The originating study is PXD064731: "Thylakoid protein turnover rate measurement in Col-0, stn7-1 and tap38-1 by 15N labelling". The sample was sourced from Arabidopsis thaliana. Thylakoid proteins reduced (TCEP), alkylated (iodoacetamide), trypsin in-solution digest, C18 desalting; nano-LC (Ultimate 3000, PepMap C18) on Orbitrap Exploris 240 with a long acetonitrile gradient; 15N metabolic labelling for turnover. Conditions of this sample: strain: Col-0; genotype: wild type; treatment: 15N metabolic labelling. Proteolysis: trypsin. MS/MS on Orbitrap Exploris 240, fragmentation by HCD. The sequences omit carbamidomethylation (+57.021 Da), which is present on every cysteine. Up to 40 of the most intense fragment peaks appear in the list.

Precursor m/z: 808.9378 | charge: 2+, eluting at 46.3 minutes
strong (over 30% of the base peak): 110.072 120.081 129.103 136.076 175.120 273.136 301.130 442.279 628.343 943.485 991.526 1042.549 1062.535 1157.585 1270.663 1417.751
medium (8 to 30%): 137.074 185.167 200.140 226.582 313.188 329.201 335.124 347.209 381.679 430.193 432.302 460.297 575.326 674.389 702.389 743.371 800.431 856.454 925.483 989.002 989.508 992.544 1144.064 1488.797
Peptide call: KAFIDVSIDGEPIGR
Reliability: 0.99
Alternatives: n/a
Chemical formula: C72H117N19O23 | Theoretical neutral mass: 1615.8570 Da | Mass error: +2.5 ppm | Bond coverage: 11 of 14 | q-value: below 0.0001 | Measured neutral mass: 1615.861 Da
What each peak is:
  120.08 imm F
  175.12 y1
  200.14 b2
  329.20 b3-H2O
  347.21 b3
  432.30 a4
  442.28 y4
  460.30 b4
  575.33 b5
  628.34 y6
  674.39 b6
  743.37 y7
  800.43 prec-NH3 2+
  856.45 y8
  925.48 y9-H2O
  943.49 y9
  1042.55 y10
  1157.59 y11
  1270.66 y12
  1417.75 y13
  1488.80 y14